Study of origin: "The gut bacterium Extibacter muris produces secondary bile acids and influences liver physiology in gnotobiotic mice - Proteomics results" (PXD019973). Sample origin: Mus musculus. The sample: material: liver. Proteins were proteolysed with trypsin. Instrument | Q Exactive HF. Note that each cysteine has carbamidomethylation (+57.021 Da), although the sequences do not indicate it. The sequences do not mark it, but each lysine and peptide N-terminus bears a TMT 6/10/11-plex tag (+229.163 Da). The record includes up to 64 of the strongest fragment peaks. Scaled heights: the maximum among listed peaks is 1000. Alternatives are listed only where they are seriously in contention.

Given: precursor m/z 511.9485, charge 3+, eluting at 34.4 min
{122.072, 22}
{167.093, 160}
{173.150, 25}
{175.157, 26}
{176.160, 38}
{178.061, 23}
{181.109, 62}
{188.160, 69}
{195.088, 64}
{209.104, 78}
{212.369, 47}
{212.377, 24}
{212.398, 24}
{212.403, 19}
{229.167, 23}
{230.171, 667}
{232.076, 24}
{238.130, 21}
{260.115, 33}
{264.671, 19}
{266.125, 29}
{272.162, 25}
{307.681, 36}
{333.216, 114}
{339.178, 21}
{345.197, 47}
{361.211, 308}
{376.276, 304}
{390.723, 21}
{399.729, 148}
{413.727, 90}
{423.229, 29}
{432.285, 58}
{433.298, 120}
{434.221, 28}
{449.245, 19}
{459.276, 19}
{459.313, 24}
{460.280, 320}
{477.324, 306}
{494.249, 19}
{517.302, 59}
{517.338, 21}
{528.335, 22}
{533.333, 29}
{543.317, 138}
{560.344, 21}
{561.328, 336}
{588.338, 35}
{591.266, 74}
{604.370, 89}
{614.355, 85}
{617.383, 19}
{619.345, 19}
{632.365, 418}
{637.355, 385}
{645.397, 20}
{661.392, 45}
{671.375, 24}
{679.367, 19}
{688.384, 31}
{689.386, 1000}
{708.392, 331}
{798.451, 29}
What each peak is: y1 (376.276), y2 (477.324), y3 (637.355), y4 (708.392), y5++ (423.229), b1 (361.211), b2 (460.280), b3 (561.328), b4 (632.365), b5 (689.386), b6++ (413.727), b7++ (449.245), y2-H2O (459.313), y3-H2O (619.345), b3-H2O (543.317), b4-H2O (614.355), b5-H2O (671.375), a1 (333.216), a2 (432.285), a3 (533.333), a4 (604.370), a5 (661.392), int(GH-CO) (167.093), int(HA-CO) (181.109), int(GH) (195.088), int(HA) (209.104), int(AC) (232.076), int(AGH) (266.125), int(VTA) (272.162), intact tag (230.171)
Peptide: MVTAGHACTK
Confidence in the match: very high
Other candidates: -
Molecular formula: C59[13C]8H114N16[15N]2O18S2
Theoretical neutral mass: 1532.8209 Da
Matched intensity: 82%
Backbone bonds with an ion: 9 of 9
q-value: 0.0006
Protein: Fructose-bisphosphate aldolase B (Aldob, Q91Y97)
Protein positions: 233-242
Specificity: one end was not made by the enzyme
Order taken from the database: none